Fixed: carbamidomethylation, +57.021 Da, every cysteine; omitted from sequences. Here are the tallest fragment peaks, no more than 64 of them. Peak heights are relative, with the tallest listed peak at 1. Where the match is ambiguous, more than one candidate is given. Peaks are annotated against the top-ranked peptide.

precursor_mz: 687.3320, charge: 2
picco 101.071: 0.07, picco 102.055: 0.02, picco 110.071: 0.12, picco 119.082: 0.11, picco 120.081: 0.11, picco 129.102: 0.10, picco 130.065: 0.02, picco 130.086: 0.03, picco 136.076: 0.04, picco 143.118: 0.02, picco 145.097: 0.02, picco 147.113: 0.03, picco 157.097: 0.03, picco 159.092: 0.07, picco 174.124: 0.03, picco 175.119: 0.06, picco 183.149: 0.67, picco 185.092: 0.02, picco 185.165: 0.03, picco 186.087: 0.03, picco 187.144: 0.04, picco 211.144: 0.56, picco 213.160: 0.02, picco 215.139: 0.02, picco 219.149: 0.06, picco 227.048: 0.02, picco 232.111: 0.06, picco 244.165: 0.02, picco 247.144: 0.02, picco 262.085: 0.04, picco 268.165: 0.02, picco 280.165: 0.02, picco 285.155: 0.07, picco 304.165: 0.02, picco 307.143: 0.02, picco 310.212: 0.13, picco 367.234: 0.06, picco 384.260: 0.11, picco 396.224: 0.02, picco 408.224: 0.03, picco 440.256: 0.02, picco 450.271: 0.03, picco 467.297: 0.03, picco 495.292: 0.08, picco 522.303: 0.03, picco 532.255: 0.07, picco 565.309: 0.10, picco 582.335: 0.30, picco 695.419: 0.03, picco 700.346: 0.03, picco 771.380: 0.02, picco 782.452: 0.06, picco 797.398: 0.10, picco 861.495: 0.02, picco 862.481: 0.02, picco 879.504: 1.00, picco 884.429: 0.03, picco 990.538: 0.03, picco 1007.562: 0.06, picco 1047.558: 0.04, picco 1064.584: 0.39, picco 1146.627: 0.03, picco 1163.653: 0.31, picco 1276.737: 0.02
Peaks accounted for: 147.113 -> y1 +K, 307.143 -> y2 +C, 532.255 -> y4 +PQ, 700.346 -> y6 +PA, 797.398 -> y7 +P, 884.429 -> y8 +S, 247.144 -> b2 +FV, 304.165 -> b3 +G, 771.380 -> b7, 129.102 -> y1-H2O, 130.086 -> y1-NH3, 219.149 -> a2, 101.071 -> imm(Q), 120.081 -> imm(F), 159.092 -> imm(W)
Top candidate: FVGWSPPAPQCK [0.90]
Elemental formula: C64H92N16O16S | Stretches of unproven order: F1-V2, P9-Q10

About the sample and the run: enzyme=trypsin. Spectra were acquired on Q Exactive HF-X.